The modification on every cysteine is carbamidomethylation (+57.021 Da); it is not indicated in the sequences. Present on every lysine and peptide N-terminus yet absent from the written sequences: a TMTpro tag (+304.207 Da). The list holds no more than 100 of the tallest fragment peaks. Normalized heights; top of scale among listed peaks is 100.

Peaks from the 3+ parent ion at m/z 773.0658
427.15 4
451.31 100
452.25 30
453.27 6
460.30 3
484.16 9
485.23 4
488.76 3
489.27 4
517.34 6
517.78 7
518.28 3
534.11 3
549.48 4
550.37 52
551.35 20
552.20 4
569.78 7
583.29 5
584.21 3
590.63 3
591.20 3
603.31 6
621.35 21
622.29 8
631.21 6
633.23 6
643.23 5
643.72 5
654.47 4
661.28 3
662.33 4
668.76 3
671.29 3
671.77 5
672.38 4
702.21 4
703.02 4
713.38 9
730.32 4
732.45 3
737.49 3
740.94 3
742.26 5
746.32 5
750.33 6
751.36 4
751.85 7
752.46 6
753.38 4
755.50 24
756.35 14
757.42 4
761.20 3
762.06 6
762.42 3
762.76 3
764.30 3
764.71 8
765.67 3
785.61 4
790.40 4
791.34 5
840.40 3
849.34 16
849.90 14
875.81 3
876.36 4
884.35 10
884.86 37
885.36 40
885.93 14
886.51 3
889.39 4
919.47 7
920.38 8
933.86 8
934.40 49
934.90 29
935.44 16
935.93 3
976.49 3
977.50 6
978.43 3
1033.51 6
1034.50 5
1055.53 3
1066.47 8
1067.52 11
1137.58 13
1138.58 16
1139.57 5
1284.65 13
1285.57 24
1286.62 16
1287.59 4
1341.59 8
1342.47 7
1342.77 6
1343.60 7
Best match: ENIEEFAM[Oxidation]GPEEAVK (prob. 99%)
PTMs: oxidation on M8
Molecular formula: C89[13C]14H163N19[15N]4O34S
Theoretical neutral mass: 2316.1805 Da
Mass error: -2.1 ppm
Intensity explained: 52%
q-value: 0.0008
Protein: Armadillo repeat-containing protein 6 (ARMC6, Q6NXE6)
Position in protein: 42-56
Protein's organism: Homo sapiens
Neutral mass: 2316.176 Da
Peaks accounted for:
* 451.31 = y1
* 550.37 = y2
* 621.35 = y3
* 976.49 = y6
* 1033.51 = y7
* 517.34 = y7^2
* 764.71 = y11^2
* 885.36 = y13^2
* 661.28 = b3
* 790.40 = b4
* 919.47 = b5
* 1066.47 = b6
* 1137.58 = b7
* 1284.65 = b8
* 1341.59 = b9
* 849.34 = b12^2
* 884.86 = b13^2
* 934.40 = b14^2
* 732.45 = y4-H2O
* 755.50 = y11-H2O^2
* 452.25 = y1+i
* 551.35 = y2+i
* 622.29 = y3+i
* 1034.50 = y7+i
* 1342.47 = b9+i

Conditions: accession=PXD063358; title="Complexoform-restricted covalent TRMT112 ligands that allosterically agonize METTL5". Material from Homo sapiens was analysed. Recorded for this sample: strain: Ramos; material: cells; extract: streptavidin enrichment of probe-labelled proteins (protein-directed ABPP); method: TMT multiplex, MS3, Orbitrap; multiplexed conditions: DMSO or competitors FWG-1A, FWG-1B, FWG-2A, FWG-2B (50 µM, 3 h) followed by alkyne probes FWG-3A, FWG-3B, FWG-4A, FWG-4B (10 µM, 1 h); fraction: 04. Digested with trypsin. Fragmentation was done with CID. Fragment tolerance: 0.5 m/z.